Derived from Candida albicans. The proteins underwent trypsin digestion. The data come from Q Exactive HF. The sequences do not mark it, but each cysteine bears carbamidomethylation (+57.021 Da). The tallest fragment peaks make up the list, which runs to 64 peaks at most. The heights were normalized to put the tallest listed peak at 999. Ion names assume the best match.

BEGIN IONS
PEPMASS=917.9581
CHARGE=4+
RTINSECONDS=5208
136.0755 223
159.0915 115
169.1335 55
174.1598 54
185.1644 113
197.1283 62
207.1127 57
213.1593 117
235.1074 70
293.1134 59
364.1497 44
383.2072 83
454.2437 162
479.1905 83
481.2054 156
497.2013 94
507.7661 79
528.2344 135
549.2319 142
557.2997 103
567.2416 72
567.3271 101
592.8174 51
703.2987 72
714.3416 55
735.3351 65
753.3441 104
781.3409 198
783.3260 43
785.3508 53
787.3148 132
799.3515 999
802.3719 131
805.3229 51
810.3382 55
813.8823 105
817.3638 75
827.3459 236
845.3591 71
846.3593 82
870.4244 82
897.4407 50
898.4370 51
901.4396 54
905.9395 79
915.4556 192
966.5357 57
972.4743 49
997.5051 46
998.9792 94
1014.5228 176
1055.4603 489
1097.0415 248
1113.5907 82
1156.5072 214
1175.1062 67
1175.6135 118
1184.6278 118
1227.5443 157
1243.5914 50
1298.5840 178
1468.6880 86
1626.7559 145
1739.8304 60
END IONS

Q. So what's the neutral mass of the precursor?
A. 3667.803 Da, from (m/z − 1.00728) × 4.

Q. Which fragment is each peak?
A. y6 = 714.34; y9 +PED = 1055.46; y9++ = 528.23; y10 +T = 1156.51; y11 +A = 1227.54; y12 +A = 1298.58; y14 +GL = 1468.69; y16 +GT = 1626.76; y16++ = 813.88; y17 +I = 1739.83; y17++ = 870.42; y18++ +A = 905.94; y19++ +W = 998.98; y21++ +PV = 1097.04; b2 +IV = 213.16; b7 = 802.37; b8 +I = 915.46; b9 +V = 1014.52; b10 +V = 1113.59; b11 +A = 1184.63; b7-NH3 = 785.35; b8-H2O = 897.44; b9-NH3 = 997.51; a2 = 185.16; int(PV-CO) = 169.13; int(PV) = 197.13; int(AY-CO) = 207.11; int(AY) = 235.11; int(YE) = 293.11; int(AYE) = 364.15; int(PVW) = 383.21; int(PVWA) = 454.24; int(EETH) = 497.20; int(PVWAI) = 567.33; imm. Y = 136.08; imm. W = 159.09; b8-H2O 13C = 898.44

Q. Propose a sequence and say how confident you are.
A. IVSDWSNIVVAYEPVWAIGTGLAATPEDAEETHK, 0.99

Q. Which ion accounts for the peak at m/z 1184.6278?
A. Ion b11 is the peak at m/z 1184.6278: the first 11 residues (IVSDWSNIVVA), charge 1+.